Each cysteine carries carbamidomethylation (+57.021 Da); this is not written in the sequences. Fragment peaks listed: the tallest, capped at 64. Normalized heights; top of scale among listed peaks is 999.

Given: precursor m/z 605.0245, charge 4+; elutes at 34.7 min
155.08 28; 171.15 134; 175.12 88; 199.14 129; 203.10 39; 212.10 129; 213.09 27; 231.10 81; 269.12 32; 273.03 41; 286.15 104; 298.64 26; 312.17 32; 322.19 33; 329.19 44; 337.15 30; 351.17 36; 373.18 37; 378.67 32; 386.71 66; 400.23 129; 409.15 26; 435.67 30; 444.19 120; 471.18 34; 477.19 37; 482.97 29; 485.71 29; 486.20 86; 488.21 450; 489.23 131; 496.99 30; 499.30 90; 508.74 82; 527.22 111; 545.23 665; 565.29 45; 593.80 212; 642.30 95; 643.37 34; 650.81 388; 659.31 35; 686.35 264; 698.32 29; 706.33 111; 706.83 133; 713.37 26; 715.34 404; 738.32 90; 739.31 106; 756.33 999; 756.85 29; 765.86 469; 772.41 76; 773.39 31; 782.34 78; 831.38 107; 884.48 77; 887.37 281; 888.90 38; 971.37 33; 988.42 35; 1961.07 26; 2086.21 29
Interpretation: [Carbamyl]-LESDGPNMTENGLEDESRPQR, probability 90%
Chemical formula: C95H153N31O41S; Theoretical neutral mass: 2416.0561 Da; Intensity explained: 65%; Bonds covered: 11 of 20; Measured neutral mass: 2416.069 Da
Ions assigned: GP internal 155.08, y1 175.12, TE-CO internal 203.10, PN internal 212.10, TE-H2O internal 213.09, TE internal 231.10, GPN internal 269.12, y2-NH3 286.15, y5^2 322.19, ESR internal 373.18, y6^2 386.71, y3 400.23, DESR internal 488.21, y8^2 508.74, y9^2 565.29, y10^2 593.80, y11-NH3^2 642.30, y5 643.37, y11^2 650.81, y12-H2O^2 706.33, y12-NH3^2 706.83, y12^2 715.34, b7-H2O 738.32, b7 756.33, y13-H2O^2 756.85, y13^2 765.86, y6 772.41, y14^2 831.38, b8 887.37, b9-NH3 971.37, b9 988.42

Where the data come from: The biological material was derived from Homo sapiens. Precursor fragmentation: HCD.